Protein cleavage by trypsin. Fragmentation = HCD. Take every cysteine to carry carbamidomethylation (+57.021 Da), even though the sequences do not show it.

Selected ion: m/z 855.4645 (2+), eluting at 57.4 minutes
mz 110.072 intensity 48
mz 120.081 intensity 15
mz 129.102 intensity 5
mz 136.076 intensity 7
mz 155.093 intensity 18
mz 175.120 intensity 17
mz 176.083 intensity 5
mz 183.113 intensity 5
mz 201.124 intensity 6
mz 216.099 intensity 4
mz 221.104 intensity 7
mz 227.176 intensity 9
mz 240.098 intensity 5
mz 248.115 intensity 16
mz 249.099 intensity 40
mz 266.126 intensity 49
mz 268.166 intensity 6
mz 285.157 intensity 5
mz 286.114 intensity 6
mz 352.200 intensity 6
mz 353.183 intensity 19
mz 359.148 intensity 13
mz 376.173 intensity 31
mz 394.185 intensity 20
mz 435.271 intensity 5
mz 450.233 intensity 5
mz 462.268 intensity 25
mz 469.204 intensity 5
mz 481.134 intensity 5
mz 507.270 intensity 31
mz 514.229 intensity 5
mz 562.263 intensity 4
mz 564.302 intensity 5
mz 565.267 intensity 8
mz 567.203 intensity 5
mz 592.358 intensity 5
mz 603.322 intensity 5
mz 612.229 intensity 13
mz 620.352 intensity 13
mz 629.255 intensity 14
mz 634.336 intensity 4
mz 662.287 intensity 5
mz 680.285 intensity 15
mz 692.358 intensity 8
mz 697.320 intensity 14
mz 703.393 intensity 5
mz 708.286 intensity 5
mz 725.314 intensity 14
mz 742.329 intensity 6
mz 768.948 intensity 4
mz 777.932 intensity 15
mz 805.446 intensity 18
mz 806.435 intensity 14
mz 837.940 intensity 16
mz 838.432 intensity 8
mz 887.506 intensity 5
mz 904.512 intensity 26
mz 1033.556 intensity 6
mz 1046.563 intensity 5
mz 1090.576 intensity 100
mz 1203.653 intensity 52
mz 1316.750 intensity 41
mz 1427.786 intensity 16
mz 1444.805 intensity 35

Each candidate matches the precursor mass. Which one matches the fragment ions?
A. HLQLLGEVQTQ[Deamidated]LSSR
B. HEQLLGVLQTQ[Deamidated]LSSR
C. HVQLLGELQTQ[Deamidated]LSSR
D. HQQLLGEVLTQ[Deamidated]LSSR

The answer is HQQLLGEVLTQ[Deamidated]LSSR, option D.

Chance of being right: 0.99
Assignments: 175.12 = y1 +R, 462.27 = y4 +LSS, 692.36 = y6 +TQ[Deamidated], 805.45 = y7 +L, 904.51 = y8 +V, 1033.56 = y9 +E, 1090.58 = y10 +G, 1203.65 = y11 +L, 1316.75 = y12 +L, 1444.81 = y13 +Q, 266.13 = b2 +HQ, 394.19 = b3 +Q, 507.27 = b4 +L, 620.35 = b5 +L, 1427.79 = y13-NH3, 777.93 = y14-H2O++, 248.12 = b2-H2O, 249.10 = b2-NH3, 376.17 = b3-H2O, 603.32 = b5-NH3, 592.36 = a5, 183.11 = int LS-H2O, 201.12 = int LS, 227.18 = int LL, 110.07 = immonium H